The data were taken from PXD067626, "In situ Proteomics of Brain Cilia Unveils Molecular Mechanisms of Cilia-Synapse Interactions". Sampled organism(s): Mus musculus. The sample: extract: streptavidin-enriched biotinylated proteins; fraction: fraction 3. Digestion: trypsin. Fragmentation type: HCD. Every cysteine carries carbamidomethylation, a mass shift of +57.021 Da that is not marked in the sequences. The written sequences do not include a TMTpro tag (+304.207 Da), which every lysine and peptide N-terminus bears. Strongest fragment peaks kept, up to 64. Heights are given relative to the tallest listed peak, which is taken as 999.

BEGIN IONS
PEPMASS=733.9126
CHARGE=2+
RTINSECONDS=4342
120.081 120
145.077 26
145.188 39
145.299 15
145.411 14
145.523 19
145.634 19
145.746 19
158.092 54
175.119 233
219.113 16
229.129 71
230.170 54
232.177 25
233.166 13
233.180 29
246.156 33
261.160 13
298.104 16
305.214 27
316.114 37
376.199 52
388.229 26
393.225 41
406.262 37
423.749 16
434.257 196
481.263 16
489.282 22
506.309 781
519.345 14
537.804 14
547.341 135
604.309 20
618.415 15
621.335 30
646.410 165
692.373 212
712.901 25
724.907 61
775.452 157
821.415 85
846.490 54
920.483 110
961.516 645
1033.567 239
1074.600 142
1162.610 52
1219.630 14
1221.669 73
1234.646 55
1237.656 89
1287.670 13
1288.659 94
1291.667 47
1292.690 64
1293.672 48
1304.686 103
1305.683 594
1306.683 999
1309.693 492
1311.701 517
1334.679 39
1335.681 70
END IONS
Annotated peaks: y(1) (175.12) | y(2) (246.16) | y(3) (393.23) | y(4) (506.31) | y(5) (621.34) | y(6) (692.37) | y(7) (821.42) | y(8) (920.48) | y(9) (1033.57) | b(1) (434.26) | b(2) (547.34) | b(3) (646.41) | b(4) (775.45) | b(5) (846.49) | b(6) (961.52) | b(7) (1074.60) | b(8) (1221.67) | y(1)-NH3 (158.09) | y(2)-NH3 (229.13) | y(3)-NH3 (376.20) | y(4)-NH3 (489.28) | y(5)-NH3 (604.31) | a(1) (406.26) | a(2) (519.35) | a(3) (618.42) | prec-H2O 2+ (724.91) | int FA (219.11) | int LF-CO (233.17) | int LF (261.16) | int EAD-H2O (298.10) | int EAD (316.11) | Imm-F (120.08) | intact tag (305.21)
Interpretation: ELVEADLFAR (prob. 99%)
Molecular formula: C60[13C]7H108N14[15N]2O20
Explained intensity: 52%
Cleavages seen: 9 of 9
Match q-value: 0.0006
Species: Mus musculus
Stretches of unproven order: none